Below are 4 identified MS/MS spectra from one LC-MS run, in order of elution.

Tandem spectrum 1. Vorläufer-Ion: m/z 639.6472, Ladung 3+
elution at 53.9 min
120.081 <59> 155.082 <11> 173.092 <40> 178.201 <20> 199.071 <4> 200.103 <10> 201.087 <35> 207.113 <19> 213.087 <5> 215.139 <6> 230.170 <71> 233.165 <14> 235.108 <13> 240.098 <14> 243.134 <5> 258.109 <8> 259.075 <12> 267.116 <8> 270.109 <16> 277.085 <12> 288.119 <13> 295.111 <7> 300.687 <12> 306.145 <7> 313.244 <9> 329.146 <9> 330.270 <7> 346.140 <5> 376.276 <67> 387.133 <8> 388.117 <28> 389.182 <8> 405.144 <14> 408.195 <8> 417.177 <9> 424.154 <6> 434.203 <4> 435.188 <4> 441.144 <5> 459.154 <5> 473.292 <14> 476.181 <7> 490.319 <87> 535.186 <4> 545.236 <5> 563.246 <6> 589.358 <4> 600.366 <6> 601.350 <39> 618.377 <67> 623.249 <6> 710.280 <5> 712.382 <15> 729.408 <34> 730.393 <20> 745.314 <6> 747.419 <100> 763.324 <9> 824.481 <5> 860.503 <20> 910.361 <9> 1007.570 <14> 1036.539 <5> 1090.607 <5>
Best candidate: AESFAQEM(ox)FIEQNK(tmt) [confident]
Calculated monoisotopic mass: 1915.9189 Da | Precursor mass error: +0.5 ppm | Species: Mus musculus
Peak annotations:
747.42,y4
490.32,y2
230.17,whole tag
376.28,y1
618.38,y3
120.08,immonium F
173.09,a2
601.35,y3-NH3
201.09,b2
729.41,y4-H2O
860.50,y5
730.39,y4-NH3
207.11,internal-SF-CO
270.11,b3-H2O
405.14,internal-QEM(ox)
473.29,y2-NH3
1007.57,y6
240.10,internal-QE-H2O
288.12,b3
235.11,internal-SF
277.09,internal-EM(ox)
259.08,internal-EM(ox)-H2O
200.10,internal-AQ
417.18,b4-H2O
910.36,b8
763.32,b7
329.15,internal-AQE
258.11,internal-QE
408.20,internal-M(ox)FI
267.12,internal-M(ox)F-CO
387.13,internal-QEM(ox)-H2O
476.18,internal-AQEM(ox)
306.15,internal-SFA
295.11,internal-M(ox)F
424.15,internal-EM(ox)F
600.37,y3-H2O
745.31,b7-H2O
215.14,internal-IE-CO
1090.61,y7-CH4SO
243.13,internal-IE
435.19,b4
434.20,internal-SFAQ

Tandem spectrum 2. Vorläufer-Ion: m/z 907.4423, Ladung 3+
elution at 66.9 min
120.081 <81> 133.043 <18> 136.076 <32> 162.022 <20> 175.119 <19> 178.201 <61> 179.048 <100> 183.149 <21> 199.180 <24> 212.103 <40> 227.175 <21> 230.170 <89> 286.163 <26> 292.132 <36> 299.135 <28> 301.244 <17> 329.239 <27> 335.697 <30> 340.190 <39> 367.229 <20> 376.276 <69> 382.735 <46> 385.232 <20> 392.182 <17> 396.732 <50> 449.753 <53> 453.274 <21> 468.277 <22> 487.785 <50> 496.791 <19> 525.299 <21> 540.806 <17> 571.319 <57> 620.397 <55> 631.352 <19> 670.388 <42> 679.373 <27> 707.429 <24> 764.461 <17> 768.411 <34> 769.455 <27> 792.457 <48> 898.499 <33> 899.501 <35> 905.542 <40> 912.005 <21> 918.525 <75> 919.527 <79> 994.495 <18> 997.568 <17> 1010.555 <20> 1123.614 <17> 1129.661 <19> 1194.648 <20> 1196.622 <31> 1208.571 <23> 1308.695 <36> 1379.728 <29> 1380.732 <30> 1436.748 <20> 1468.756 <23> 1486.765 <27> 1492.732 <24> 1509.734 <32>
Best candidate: (tmt)-HTGPGILSMANAGPNTNGSQFFIC(cam) [confident]
Calculated monoisotopic mass: 2719.3049 Da | Precursor mass error: +0.0 ppm | Species: Mus musculus | Cleavage: one end was not made by the enzyme
Peak annotations:
179.05,y1
230.17,whole tag
120.08,immonium F
396.73,b6(2+)
487.79,b8-H2O(2+)
792.46,b6
905.54,b7
212.10,internal-GPG
340.19,b5(2+)
292.13,y2
1308.70,b11
1380.73,b12 isotope
1379.73,b12
679.37,b5
468.28,b2
525.30,b3
453.27,b7(2+)
1436.75,b13
367.23,b1
1194.65,b10
496.79,b8(2+)
133.04,immonium C(cam)
764.46,a6
1123.61,b9

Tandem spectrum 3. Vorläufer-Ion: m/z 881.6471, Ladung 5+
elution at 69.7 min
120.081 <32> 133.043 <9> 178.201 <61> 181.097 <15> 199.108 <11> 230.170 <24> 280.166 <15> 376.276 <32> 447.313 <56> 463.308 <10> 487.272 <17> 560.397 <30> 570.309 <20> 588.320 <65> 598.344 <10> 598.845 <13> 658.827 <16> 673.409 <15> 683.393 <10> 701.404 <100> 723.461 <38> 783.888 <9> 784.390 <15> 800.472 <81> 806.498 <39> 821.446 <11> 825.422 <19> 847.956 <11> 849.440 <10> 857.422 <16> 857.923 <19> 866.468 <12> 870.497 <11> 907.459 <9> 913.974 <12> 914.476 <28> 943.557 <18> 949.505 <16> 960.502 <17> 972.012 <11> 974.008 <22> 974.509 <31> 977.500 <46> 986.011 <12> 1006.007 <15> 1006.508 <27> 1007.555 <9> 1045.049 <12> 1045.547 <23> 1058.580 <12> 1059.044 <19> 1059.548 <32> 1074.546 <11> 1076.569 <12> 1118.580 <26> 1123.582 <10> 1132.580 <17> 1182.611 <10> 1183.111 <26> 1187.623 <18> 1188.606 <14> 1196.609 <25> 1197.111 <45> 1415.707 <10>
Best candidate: (tmt)-EGATLVC(cam)GGNQVPRPGFFFQPTVFTDVEDHM(ox)YIAK(tmt) isolated at M+2 [confident]
Calculated monoisotopic mass: 4401.1968 Da | Species: Mus musculus
Peak annotations:
701.40,b5
800.47,b6
588.32,b4
447.31,y2
1197.11,b20(2+) isotope
806.50,y5-CH4SO
723.46,y4
120.08,immonium F
1059.55,b18(2+) isotope
376.28,y1
974.51,y15-CH4SO(2+) isotope
560.40,y3
1006.51,y15(2+) isotope
1196.61,b20(2+)
230.17,whole tag
974.01,y15-CH4SO(2+)
570.31,b4-H2O
1059.04,b18(2+)
825.42,y12-CH4SO(2+)
857.92,y12(2+) isotope
943.56,y6-CH4SO
1187.62,y8-CH4SO
487.27,b3
960.50,b7
1132.58,b19(2+)
857.42,y12(2+)
1006.01,y15(2+)
784.39,y11(2+) isotope
181.10,internal-PT-H2O
673.41,a5
1058.58,y7-CH4SO
1074.55,b9
199.11,internal-PT
870.50,y5
1415.71,b12
683.39,b5-H2O
1123.58,b19-H2O(2+)
1007.56,y6
133.04,immonium C(cam)
783.89,y11(2+)

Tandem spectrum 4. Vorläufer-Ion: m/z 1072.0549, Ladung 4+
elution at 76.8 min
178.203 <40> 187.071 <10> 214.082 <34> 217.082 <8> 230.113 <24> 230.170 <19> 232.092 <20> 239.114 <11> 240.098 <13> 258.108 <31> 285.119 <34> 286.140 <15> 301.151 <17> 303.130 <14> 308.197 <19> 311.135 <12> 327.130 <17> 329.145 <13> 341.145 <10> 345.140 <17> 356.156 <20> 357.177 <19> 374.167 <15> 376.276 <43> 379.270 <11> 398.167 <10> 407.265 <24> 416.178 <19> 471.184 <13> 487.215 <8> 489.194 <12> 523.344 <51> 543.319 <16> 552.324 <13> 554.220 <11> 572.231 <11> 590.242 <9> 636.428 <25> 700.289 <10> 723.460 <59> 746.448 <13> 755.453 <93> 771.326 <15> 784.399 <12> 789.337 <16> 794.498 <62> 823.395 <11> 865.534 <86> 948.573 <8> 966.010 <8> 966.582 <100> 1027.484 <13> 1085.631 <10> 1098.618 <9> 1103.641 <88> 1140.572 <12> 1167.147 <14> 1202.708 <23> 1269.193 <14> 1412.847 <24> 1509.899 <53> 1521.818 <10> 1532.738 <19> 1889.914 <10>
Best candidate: SGSAADTQAVADAVTYQLGFHSIELNEPPLVHTAASLFK(tmt) [fairly confident]
Calculated monoisotopic mass: 4284.1906 Da | Precursor mass error: -0.0 ppm | Species: Mus musculus
Peak annotations:
966.58,y7
755.45,y12(2+)
1103.64,y8
865.53,y6
794.50,y5
723.46,y4
1509.90,y12
523.34,y2
376.28,y1
214.08,b3-H2O
285.12,b4-H2O
258.11,internal-AAD
636.43,y3
230.11,internal-TQ
407.27,internal-PPLV
1412.85,y11
1202.71,y9
232.09,b3
356.16,b5-H2O
357.18,internal-ELN
416.18,internal-ADTQ
230.17,whole tag
308.20,internal-PPL
327.13,internal-DTQ-H2O
345.14,internal-DTQ
301.15,internal-TQA
789.34,b9
543.32,y8-H2O(2+)
374.17,b5
771.33,b9-H2O
286.14,internal-VAD
303.13,b4
552.32,y8(2+)
471.18,b6-H2O
746.45,y12-H2O(2+)
489.19,b6
572.23,b7-H2O
239.11,internal-HT
1085.63,y8-H2O
341.15,internal-NEP
187.07,internal-AD
700.29,b8-H2O
590.24,b7
948.57,y7-H2O
217.08,internal-DT

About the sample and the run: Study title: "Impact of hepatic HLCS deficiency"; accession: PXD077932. The sample originates from Mus musculus. Sample details: run type: fraction series; material: liver; genotype: Hlcs floxed; time: 24 h fasted; tmt mix: eGFP-injected control and iCre-injected Hlcs liver knockout; fraction: 8. Protease for the digest: trypsin. Instrument: Orbitrap Fusion Lumos; fragmentation: HCD.